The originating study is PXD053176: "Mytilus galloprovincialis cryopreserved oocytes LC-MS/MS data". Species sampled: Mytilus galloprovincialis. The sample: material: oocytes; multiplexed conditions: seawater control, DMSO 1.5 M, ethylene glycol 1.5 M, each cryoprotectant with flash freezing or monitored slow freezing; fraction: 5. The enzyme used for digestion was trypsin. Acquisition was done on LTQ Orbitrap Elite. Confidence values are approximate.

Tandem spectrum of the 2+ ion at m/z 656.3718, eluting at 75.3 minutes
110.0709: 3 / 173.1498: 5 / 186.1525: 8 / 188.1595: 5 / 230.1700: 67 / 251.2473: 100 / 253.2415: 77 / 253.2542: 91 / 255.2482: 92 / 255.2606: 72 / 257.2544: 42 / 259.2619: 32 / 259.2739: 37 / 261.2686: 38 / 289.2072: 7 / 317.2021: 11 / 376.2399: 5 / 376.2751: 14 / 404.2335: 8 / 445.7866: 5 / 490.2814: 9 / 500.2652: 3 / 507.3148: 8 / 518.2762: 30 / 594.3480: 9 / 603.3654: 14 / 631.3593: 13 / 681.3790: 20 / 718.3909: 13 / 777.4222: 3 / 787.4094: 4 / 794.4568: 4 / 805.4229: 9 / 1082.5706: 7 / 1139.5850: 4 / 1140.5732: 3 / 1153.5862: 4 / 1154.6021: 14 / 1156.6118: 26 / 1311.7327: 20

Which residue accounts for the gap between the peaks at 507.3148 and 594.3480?
gap=87.0332; residue=serine (S); residue mass=87.0320

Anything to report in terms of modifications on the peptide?
Yes, it has a TMT 6/10/11-plex tag on the N-terminus and a TMT 6/10/11-plex tag on K8.

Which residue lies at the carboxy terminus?
K = lysine.

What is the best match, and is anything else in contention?
[TMT6plex]-SSNISSMK[TMT6plex]
Reliability: very strong, 99%
Other possibilities: none in contention

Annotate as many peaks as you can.
376.2751 → y1
507.3148 → y2
594.3480 → y3
681.3790 → y4
794.4568 → y5
317.2021 → b1
404.2335 → b2
518.2762 → b3
631.3593 → b4
718.3909 → b5
805.4229 → b6
500.2652 → b3-H2O
787.4094 → b6-H2O
289.2072 → a1
376.2399 → a2
490.2814 → a3
603.3654 → a4
1311.7327 → precursor
230.1700 → cleaved tag

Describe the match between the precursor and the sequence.
Error +1.6 ppm vs. calculated m/z 656.3708.

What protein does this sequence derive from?
Uncharacterized protein (MGAL_10B076943, A0A8B6DNQ8), residues 833 to 840.